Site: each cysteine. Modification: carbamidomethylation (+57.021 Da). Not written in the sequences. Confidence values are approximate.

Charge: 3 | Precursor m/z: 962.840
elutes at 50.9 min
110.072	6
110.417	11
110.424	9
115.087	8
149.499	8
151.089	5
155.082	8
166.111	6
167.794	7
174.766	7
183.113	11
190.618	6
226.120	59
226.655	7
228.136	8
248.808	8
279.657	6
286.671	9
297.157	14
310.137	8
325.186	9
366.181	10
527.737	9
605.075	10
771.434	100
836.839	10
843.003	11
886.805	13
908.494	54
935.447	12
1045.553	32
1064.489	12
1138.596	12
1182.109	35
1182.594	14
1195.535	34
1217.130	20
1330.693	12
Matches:
1. LNPQASWEFEAEILVLHHPTTISPR via the M+1 peak - 0.90
Formula: C132H201N35O38
Calculated mass: 2884.4872 Da
Backbone bonds with an ion: 6 of 24
Protein: GTP-binding protein 1 (GTPBP1, O00178)
Protein positions: 484-508
Observed mass: 2885.498 Da (M+1 peak)
Stretches of unproven order: L1-N2, A5-L16, P19-R25
Annotated peaks: 110.072 = Imm-H, 228.136 = b2, 297.157 = PQA internal, 325.186 = b3, 771.434 = y7, 908.494 = y8, 1045.553 = y9, 1217.130 = y21++

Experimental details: In terms of species, the sample is from Homo sapiens. The protein sample was treated with trypsin for digestion. Fragmentation technique: HCD.